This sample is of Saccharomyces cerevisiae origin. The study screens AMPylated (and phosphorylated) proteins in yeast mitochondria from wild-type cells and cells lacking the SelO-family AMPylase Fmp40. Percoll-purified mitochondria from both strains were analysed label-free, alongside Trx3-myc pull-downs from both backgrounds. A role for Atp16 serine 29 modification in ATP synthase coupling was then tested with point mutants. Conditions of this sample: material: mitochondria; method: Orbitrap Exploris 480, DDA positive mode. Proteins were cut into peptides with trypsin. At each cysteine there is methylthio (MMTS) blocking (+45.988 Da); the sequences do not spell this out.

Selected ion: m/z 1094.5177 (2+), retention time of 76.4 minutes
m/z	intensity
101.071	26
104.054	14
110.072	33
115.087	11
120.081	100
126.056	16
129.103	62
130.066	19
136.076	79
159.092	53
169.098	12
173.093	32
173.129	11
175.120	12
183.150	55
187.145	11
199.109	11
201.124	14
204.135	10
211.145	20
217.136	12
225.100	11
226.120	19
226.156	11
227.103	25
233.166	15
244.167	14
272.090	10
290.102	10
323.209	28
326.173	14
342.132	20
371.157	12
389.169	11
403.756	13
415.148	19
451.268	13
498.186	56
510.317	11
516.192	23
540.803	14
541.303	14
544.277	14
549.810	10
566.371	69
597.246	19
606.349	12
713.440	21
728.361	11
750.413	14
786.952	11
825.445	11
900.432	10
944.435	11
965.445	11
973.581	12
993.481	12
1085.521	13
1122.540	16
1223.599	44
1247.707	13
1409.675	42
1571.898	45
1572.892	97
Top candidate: SDSVFDKWTQEDLADYLR
Est. probability: 0.99
Modified residues: none | Molecular formula: C97H142N24O34 | Error: +4.0 ppm | Backbone bonds with an ion: 9 of 17 | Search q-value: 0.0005 | Organism: Saccharomyces cerevisiae | Order not shown by the fragments: S1-D2, F5-K7, Q10-D12, L13-D15, Y16-L17
Peaks accounted for:
101.071	26	Q immonium
104.054	14	unassigned
110.072	33	unassigned
115.087	11	unassigned
120.081	100	F immonium
126.056	16	unassigned
129.103	62	unassigned
130.066	19	unassigned
136.076	79	Y immonium
159.092	53	W immonium
169.098	12	unassigned
173.093	32	unassigned
173.129	11	unassigned
175.120	12	y1
183.150	55	unassigned
187.145	11	unassigned
199.109	11	unassigned
201.124	14	unassigned
204.135	10	unassigned
211.145	20	unassigned
217.136	12	unassigned
225.100	11	unassigned
226.120	19	unassigned
226.156	11	unassigned
227.103	25	unassigned
233.166	15	unassigned
244.167	14	unassigned
272.090	10	b3-H2O
290.102	10	b3
323.209	28	unassigned
326.173	14	unassigned
342.132	20	unassigned
371.157	12	b4-H2O
389.169	11	b4
403.756	13	unassigned
415.148	19	unassigned
451.268	13	y3
498.186	56	unassigned
510.317	11	unassigned
516.192	23	unassigned
540.803	14	unassigned
541.303	14	unassigned
544.277	14	unassigned
549.810	10	unassigned
566.371	69	unassigned
597.246	19	unassigned
606.349	12	unassigned
713.440	21	unassigned
728.361	11	unassigned
750.413	14	y6
786.952	11	unassigned
825.445	11	unassigned
900.432	10	y14++
944.435	11	unassigned
965.445	11	b8
973.581	12	unassigned
993.481	12	y16++
1085.521	13	parent-H2O++
1122.540	16	y9
1223.599	44	y10
1247.707	13	unassigned
1409.675	42	y11
1571.898	45	unassigned
1572.892	97	unassigned